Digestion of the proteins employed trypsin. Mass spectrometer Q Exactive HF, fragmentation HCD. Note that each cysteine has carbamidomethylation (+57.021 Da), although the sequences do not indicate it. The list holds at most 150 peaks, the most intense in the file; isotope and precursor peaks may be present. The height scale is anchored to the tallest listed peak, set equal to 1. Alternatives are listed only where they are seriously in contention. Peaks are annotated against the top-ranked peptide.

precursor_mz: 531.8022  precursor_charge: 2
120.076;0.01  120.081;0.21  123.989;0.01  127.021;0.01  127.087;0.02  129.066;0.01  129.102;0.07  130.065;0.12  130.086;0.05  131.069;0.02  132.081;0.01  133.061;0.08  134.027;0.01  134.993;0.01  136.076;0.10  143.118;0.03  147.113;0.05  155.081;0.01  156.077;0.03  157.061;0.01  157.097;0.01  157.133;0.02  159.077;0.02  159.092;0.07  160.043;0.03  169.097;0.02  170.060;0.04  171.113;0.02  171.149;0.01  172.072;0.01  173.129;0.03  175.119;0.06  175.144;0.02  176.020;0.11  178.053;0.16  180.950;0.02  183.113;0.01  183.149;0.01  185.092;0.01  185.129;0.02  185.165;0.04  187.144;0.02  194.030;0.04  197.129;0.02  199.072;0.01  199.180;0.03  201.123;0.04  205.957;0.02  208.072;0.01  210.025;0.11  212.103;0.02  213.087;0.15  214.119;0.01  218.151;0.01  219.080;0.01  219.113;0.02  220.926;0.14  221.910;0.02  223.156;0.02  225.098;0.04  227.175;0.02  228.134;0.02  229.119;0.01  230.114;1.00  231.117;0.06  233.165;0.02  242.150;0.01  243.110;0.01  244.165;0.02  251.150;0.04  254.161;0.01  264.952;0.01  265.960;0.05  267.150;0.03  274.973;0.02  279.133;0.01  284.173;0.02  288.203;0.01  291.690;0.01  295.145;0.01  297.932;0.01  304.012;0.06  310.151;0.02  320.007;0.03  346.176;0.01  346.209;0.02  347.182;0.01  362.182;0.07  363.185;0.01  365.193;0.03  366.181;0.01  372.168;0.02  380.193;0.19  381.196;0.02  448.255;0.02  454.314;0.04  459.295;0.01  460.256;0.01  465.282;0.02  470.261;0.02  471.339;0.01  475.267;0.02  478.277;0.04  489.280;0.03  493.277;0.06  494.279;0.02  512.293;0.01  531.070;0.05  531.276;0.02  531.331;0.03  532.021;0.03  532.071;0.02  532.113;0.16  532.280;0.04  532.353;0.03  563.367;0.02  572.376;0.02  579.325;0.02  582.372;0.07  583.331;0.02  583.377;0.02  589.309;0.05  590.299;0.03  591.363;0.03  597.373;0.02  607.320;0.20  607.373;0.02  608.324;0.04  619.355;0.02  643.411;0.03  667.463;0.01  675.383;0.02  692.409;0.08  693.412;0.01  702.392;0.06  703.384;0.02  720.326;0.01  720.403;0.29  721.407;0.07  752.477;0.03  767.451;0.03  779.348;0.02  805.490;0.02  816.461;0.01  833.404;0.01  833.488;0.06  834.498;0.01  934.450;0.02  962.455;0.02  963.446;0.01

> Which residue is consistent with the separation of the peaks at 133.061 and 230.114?
The gap is 97.053, which matches proline (P), residue mass 97.053.

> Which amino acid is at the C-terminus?
N (asparagine).

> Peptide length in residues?
The peptide has 9 residues.

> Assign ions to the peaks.
230.11 y2 | 720.40 b6 | 607.32 b5 | 380.19 b3 | 213.09 y2-17 | 133.06 y1 | 692.41 a6 | 721.41 b6 iso1 | 362.18 b3-18 | 493.28 b4 | 702.39 b6-18 | 231.12 y2 iso1 | 833.49 b7 | 589.31 b5-18 | 251.15 int(LH) | 478.28 int(LHIN) | 608.32 b5 iso1 | 199.18 int(LI-28) | 365.19 int(HIN) | 590.30 b5-17 | 703.38 b6-17 | 223.16 int(LH-28) | 475.27 b4-18 | 381.20 b3 iso1 | 212.10 y2-18 | 228.13 int(IN) | 579.33 a5 | 805.49 a7 | 227.18 int(LI) | 465.28 a4 | 494.28 b4 iso1 | 693.41 a6 iso1 | 834.50 b7 iso1 | 816.46 b7-17 | 363.19 b3-18 iso1

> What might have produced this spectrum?
* ELHINLIPN, probability 0.99

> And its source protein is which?
Heat shock protein HSP 90-alpha A2 (HSP90AA2P, Q14568), residues 75 to 83; it is shared, with other genes numbering 1.